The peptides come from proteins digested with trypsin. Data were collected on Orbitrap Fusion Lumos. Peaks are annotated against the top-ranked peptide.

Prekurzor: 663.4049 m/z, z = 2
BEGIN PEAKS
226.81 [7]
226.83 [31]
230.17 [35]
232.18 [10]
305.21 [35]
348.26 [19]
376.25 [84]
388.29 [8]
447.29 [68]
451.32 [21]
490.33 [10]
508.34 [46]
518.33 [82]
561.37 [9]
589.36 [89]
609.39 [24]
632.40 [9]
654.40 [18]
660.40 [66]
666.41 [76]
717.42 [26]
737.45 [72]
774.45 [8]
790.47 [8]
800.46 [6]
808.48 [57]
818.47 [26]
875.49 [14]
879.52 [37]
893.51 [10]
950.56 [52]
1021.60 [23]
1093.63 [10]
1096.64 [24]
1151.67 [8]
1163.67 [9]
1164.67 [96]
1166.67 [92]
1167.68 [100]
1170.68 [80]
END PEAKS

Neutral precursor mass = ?
The neutral mass is 1324.795 Da, from (m/z − 1.00728) × 2.

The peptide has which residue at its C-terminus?
That is lysine (K).

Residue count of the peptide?
Its length is 9 residues.

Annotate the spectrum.
305.21 is whole tag | 348.26 is a1 | 376.25 is b1 | 447.29 is b2 | 451.32 is y1 | 490.33 is a3 | 508.34 is y2 | 518.33 is b3 | 561.37 is a4 | 589.36 is b4 | 609.39 is y3 | 632.40 is a5 | 654.40 is p-H2O²⁺ | 660.40 is b5 | 666.41 is y4 | 717.42 is b6 | 737.45 is y5 | 790.47 is y6-H2O | 800.46 is b7-H2O | 808.48 is y6 | 818.47 is b7 | 875.49 is b8 | 879.52 is y7 | 950.56 is y8

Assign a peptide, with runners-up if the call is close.
[+304.2071]-AAAAAGTGK[+304.2071]
Confidence: 0.99
Other possibilities: -